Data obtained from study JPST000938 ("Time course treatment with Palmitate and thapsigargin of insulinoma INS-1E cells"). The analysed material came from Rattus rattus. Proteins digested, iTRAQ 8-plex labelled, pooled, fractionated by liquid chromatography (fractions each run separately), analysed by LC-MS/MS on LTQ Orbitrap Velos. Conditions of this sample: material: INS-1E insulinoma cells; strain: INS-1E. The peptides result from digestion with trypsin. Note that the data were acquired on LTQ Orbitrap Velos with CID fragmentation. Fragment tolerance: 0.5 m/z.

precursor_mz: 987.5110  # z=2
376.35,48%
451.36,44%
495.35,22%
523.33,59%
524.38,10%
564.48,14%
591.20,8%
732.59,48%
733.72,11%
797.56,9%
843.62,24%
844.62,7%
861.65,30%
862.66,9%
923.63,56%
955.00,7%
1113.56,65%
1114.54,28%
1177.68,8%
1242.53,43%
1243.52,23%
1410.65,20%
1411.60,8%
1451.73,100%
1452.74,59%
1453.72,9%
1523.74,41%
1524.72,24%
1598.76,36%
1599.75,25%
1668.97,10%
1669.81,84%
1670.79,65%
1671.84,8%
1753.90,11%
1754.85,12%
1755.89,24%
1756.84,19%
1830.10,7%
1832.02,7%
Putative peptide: (itraq8)-AFPC(cam)W(diox)DEPAIK(itraq8), probability 85%
PTMs: an iTRAQ 8-plex tag on the N-terminus, carbamidomethylation on C4, dioxidation on W5 and an iTRAQ 8-plex tag on K11
Calculated monoisotopic mass: 1973.0178 Da
Share of listed intensity explained: 70%
Bonds covered: 6 of 10
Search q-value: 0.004
Source protein: Aminopeptidase (Npepps, F1M9V7)
Location: 188-198
Observed mass: 1973.007 Da
Stretches of unproven order: P3-D6, P8-A9
Fragment assignments: b1 (376.35) | y1 (451.36) | a2 (495.35) | b2 (523.33) | b2 13C (524.38) | y2 (564.48) | y4 (732.59) | y4 13C (733.72) | y5-H2O (843.62) | y5 (861.65) | y5 13C (862.66) | b6 (1113.56) | b6 13C (1114.54) | y7-NH3 (1177.68) | b7 (1242.53) | b7 13C (1243.52) | b9 (1410.65) | b9 13C (1411.60) | y9 (1451.73) | y9 13C (1452.74) | b10 (1523.74) | b10 13C (1524.72) | y10 (1598.76) | y10 13C (1599.75)